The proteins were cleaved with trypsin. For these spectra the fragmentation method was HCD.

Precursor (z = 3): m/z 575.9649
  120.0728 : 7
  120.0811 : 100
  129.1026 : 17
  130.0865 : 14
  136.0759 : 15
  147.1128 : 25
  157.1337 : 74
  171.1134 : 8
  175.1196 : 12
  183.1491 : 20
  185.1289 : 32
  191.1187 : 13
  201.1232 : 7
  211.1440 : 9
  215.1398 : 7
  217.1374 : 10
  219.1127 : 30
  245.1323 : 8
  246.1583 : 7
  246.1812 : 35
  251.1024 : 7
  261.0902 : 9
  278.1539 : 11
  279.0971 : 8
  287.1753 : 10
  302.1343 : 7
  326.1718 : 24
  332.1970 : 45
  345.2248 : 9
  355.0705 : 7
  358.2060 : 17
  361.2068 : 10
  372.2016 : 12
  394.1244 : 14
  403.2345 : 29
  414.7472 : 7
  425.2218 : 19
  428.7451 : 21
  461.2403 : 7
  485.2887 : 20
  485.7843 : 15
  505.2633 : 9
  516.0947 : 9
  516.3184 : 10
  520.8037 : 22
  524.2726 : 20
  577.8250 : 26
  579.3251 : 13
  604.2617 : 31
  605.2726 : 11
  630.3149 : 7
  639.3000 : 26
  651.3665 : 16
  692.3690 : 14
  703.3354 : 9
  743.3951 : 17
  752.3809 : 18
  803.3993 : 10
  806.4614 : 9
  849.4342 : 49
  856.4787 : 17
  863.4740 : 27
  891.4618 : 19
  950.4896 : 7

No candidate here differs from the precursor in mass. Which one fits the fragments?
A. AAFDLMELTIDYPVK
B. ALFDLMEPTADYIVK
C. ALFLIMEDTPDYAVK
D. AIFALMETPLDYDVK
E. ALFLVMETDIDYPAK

Answer: D
b and y ions matched to peaks: 2 for A, 4 for B, 5 for C, 13 for D and 3 for E.

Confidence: confident
Peak labels:
120.0811,immonium F
129.1026,y(1)-H2O+
130.0865,y(1)-NH3+
136.0759,immonium Y
147.1128,y(1)+
157.1337,a(2)+
183.1491,int PL-CO
185.1289,b(2)+
191.1187,int FA-CO
211.1440,int PL
217.1374,int LM-CO
219.1127,int FA
245.1323,int LM
246.1812,y(2)+
251.1024,int DY-CO
261.0902,int ME
279.0971,int DY
326.1718,int PLD
332.1970,b(3)+
361.2068,y(3)+
394.1244,int DYD
403.2345,b(4)+
425.2218,y(7)++
516.3184,b(5)+
524.2726,y(4)+
604.2617,int PLDYD
639.3000,y(5)+
703.3354,int PLDYDV
752.3809,y(6)+
849.4342,y(7)+
950.4896,y(8)+